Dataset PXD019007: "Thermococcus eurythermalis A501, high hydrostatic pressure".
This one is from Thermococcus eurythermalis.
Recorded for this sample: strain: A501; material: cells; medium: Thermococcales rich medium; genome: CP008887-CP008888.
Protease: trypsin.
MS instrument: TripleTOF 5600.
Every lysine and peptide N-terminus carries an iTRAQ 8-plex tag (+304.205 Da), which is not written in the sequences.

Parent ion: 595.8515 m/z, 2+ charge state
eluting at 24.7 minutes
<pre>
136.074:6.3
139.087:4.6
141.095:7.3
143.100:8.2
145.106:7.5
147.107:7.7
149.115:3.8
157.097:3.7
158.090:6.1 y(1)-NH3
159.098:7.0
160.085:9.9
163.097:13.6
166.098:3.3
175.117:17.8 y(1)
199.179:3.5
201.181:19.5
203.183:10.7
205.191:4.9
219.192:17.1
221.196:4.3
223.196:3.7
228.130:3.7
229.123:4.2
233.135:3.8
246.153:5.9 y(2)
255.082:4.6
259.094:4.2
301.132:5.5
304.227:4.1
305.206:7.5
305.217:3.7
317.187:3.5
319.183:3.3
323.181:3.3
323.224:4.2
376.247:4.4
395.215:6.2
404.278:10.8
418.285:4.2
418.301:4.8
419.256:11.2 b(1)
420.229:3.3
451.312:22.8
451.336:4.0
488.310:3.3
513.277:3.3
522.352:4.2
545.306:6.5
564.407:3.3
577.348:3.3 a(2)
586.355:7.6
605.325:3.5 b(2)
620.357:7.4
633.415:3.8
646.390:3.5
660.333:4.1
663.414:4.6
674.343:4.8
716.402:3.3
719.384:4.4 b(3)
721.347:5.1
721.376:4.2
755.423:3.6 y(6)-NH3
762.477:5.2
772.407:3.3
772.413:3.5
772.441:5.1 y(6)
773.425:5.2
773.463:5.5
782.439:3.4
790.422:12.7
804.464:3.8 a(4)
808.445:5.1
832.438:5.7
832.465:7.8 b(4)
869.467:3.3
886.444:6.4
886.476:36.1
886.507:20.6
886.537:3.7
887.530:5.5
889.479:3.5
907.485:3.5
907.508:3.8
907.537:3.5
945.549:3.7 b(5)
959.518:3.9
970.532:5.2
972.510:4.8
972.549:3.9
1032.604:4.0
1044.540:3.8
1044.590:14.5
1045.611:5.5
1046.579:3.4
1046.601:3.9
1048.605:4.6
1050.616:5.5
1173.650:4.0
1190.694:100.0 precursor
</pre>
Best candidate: NWNLIAR [0.90]
Elemental formula: C47[13C]7H87N16[15N]O13
Error: +0.8 ppm
Explained intensity: 25%
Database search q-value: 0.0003
Precursor neutral mass: 1189.688 Da
Order not fixed by the main ion series: none